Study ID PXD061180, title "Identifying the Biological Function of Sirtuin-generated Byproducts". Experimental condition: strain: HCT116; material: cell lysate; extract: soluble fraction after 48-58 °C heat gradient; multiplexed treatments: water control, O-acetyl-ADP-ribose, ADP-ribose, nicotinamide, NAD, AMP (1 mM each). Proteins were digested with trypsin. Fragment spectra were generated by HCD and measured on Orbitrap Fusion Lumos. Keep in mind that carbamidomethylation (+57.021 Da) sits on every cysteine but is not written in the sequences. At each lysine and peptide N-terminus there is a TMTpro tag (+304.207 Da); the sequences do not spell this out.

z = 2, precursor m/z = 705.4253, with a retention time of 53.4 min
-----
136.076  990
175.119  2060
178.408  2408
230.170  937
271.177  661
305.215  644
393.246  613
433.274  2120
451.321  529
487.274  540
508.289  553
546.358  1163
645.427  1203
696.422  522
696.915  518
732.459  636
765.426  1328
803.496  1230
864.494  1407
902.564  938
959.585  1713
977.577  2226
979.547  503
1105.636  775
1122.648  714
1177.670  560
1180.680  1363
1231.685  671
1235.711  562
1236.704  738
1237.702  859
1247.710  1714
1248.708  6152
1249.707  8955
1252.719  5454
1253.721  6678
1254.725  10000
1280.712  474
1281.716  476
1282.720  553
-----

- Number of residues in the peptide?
  The peptide is 10 residues long.

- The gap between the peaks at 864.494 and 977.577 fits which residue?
  The interval measures 113.083 and matches leucine or isoleucine (L/I), residue mass 113.084.

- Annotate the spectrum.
  175.119 = y1 +R | 508.289 = y4 +GYL | 765.426 = y7 +SAV | 864.494 = y8 +V | 977.577 = y9 +L | 433.274 = b1 +Q | 546.358 = b2 +L | 645.427 = b3 +V | 732.459 = b4 +S | 803.496 = b5 +A | 902.564 = b6 +V | 959.585 = b7 +G | 1122.648 = b8 +Y | 271.177 = y2-17 | 696.422 = p-18^2 | 696.915 = p-17^2 | 136.076 = imm(Y) | 305.215 = whole tag

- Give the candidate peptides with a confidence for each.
  QLVSAVGYLR (prob. 0.99)

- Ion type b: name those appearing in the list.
  b1, b2, b3, b4, b5, b6, b7 and b8.

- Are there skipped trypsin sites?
  The peptide contains none.

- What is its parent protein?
  PAS domain-containing serine/threonine-protein kinase (PASK, Q96RG2), residues 1111 to 1120.